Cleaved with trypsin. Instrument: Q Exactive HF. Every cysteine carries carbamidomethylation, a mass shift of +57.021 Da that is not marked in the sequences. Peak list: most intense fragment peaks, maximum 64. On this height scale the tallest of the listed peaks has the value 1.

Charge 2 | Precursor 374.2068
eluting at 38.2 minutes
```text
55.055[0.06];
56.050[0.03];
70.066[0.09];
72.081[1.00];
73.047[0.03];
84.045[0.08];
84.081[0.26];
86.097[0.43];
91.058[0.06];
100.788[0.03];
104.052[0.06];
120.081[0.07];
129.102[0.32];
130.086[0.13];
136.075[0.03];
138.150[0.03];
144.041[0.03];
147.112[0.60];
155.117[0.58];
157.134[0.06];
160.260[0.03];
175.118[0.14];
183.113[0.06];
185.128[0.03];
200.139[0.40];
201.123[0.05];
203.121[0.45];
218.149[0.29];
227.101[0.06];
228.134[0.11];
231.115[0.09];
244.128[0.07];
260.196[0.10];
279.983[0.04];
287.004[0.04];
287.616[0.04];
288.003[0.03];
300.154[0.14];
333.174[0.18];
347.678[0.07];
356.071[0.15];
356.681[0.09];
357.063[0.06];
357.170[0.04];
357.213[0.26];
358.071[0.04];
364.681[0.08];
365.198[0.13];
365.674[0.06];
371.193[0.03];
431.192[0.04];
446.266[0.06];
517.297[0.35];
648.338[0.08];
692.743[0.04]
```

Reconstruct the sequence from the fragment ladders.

The neutral mass of the precursor (m/z 374.2068, 2+) is 746.399 Da.

Here is the y series, read from the C-terminus and starting from water plus a proton (19.018):
y1 147.112: +128.094 = K
y2 218.149: +71.037 = A
y3 333.174: +115.025 = D
y4 446.266: +113.092 = L/I
y5 517.297: +71.031 = A
y6 648.338: +131.041 = M
From the last y ion up to MH+: 99.07 = V

The matching peptide is VMALDAK; 746.400 Da is its calculated mass. The masses do not tell L from I, so that choice is not read from the ladders.

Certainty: 99%
What each peak is: imm(V) at 72.081, y1 at 147.112, a2 at 203.121, imm(L/I) at 86.097, y2-H2O at 200.139, y5 at 517.297, y1-H2O at 129.102, y2 at 218.149, imm(K-NH3) at 84.081, y3 at 333.174, internal ALD at 300.154, p-H2O++ at 365.198, y1-NH3 at 130.086, b2 at 231.115, y6 at 648.338, imm(M) at 104.052, y4 at 446.266, internal AL-CO at 157.134, y2-NH3 at 201.123, internal MALD at 431.192, internal ALDA at 371.193, internal AL at 185.128